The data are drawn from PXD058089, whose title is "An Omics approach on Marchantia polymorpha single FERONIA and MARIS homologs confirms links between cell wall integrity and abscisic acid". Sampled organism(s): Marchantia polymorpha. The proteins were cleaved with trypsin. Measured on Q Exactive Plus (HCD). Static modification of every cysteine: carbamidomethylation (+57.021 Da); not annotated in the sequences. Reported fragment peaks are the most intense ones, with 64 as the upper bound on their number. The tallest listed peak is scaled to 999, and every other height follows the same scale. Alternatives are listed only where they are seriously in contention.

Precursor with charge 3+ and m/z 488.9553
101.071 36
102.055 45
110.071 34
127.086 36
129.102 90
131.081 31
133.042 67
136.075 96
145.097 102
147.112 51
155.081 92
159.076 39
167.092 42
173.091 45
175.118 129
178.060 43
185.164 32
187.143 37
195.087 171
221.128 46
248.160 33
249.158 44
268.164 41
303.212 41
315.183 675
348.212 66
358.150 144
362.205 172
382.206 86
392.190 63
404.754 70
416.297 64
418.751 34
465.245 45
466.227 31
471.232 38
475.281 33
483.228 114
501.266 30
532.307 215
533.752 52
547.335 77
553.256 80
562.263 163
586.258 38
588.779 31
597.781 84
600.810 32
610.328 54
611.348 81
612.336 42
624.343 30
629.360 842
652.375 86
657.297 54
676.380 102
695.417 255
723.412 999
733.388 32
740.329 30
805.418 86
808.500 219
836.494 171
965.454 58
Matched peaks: 723.41 (b(7)), 629.36 (y(6)), 315.18 (y(6)++), 695.42 (a(7)), 808.50 (a(8)), 532.31 (y(5)), 362.21 (y(3)), 836.49 (b(8)), 676.38 (y(13)++), 155.08 (PG internal), 129.10 (y(1)-H2O), 652.38 (b(6)), 382.21 (PGIN internal), 611.35 (y(6)-H2O), 147.11 (y(1)), 173.09 (y(3)-NH3++), 102.06 (imm(E)), 612.34 (y(6)-NH3), 268.16 (IPG internal), 127.09 (PG-CO internal), 418.75 (b(8)++), 475.28 (y(4)), 248.16 (y(2)), 185.16 (a(2))
Sequence: IVREPGAIPGINTK
Chance of being right: 99%
Other contenders: none found
Modified residues: none | Calculated monoisotopic mass: 1463.8460 Da | Error: -1.3 ppm | Share of listed intensity explained: 64% | Source protein: Lactoylglutathione lyase (AXG93_939s1370, A0A176VLZ5) | Taxon: Marchantia polymorpha | Order not fixed by the main ion series: V2-G6